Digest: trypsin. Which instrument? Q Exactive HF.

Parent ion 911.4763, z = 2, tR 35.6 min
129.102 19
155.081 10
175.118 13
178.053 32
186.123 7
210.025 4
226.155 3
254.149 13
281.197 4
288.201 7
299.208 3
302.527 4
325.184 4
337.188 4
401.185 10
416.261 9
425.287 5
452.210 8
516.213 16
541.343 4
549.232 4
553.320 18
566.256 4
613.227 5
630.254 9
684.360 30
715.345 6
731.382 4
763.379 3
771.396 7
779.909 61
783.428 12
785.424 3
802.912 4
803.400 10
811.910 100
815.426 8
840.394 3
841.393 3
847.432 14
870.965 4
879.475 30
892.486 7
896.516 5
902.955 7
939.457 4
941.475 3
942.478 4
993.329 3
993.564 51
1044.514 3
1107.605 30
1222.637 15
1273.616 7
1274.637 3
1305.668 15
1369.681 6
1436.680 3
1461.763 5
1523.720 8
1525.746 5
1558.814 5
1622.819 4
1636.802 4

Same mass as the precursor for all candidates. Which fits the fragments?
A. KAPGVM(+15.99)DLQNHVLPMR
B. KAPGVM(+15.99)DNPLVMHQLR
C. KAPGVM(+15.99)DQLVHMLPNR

B, KAPGVM(+15.99)DNPLVMHQLR. Count the b and y ions that match: 10 for A, 17 for B and 10 for C.

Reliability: 0.99
Explained peaks: [(175.12, "y1"), (288.20, "y2"), (416.26, "y3"), (553.32, "y4"), (684.36, "y5"), (783.43, "y6"), (896.52, "y7"), (993.56, "y8"), (1107.61, "y9"), (1222.64, "y10"), (1369.68, "y11"), (1525.75, "y13"), (763.38, "y13^2"), (1622.82, "y14"), (811.91, "y14^2"), (847.43, "y15^2"), (715.35, "b7"), (879.48, "y7-NH3"), (1305.67, "y11-CH4SO"), (1461.76, "y13-CH4SO"), (731.38, "y13-CH4SO^2"), (1558.81, "y14-CH4SO"), (779.91, "y14-CH4SO^2"), (802.91, "y14-H2O^2"), (803.40, "y14-NH3^2"), (815.43, "y15-CH4SO^2"), (337.19, "b4-NH3"), (902.96, "parent-NH3^2"), (155.08, "internal-PG"), (254.15, "internal-PGV"), (325.18, "internal-NPL"), (401.19, "internal-PGVM(+15.99)"), (516.21, "internal-PGVM(+15.99)D"), (630.25, "internal-PGVM(+15.99)DN")]